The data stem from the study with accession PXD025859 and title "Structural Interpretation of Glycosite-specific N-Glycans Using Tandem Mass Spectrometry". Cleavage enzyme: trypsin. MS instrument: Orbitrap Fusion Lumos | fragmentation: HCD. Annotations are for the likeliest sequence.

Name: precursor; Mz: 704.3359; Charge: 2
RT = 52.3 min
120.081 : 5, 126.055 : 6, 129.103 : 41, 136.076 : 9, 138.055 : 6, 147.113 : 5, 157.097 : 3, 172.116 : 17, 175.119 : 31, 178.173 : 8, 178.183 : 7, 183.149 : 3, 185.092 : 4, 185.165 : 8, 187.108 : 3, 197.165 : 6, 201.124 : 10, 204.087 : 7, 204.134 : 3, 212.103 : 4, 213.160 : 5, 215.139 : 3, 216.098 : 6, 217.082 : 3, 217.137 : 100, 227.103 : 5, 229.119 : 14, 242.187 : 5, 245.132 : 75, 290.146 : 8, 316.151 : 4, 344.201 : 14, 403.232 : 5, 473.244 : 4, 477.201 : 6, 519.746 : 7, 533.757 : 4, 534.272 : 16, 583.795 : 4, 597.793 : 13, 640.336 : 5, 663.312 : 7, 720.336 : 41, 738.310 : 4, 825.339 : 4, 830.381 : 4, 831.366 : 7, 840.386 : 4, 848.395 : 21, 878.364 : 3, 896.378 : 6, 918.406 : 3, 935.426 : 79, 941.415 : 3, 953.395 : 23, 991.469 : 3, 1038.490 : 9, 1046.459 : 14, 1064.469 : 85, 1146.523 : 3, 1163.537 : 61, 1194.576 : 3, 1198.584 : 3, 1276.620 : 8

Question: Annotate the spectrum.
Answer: 175.119 is y(1) +R, 290.146 is y(2) +D, 403.232 is y(3) +I, 534.272 is y(4) +M, 663.312 is y(5) +E, 720.336 is y(6) +G, 848.395 is y(7) +Q, 935.426 is y(8) +S, 1064.469 is y(9) +E, 1163.537 is y(10) +V, 1276.620 is y(11) +L, 245.132 is b(2) +ML, 344.201 is b(3) +V, 473.244 is b(4) +E, 830.381 is y(7)-H2O, 831.366 is y(7)-NH3, 918.406 is y(8)-NH3, 1046.459 is y(9)-H2O, 217.137 is a(2), 185.165 is int LV-CO, 201.124 is int VE-CO, 213.160 is int LV, 216.098 is int SQ, 217.082 is int ES, 229.119 is int VE, 316.151 is int VES

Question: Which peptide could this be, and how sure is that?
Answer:
- MLVESQGEMIDR - confident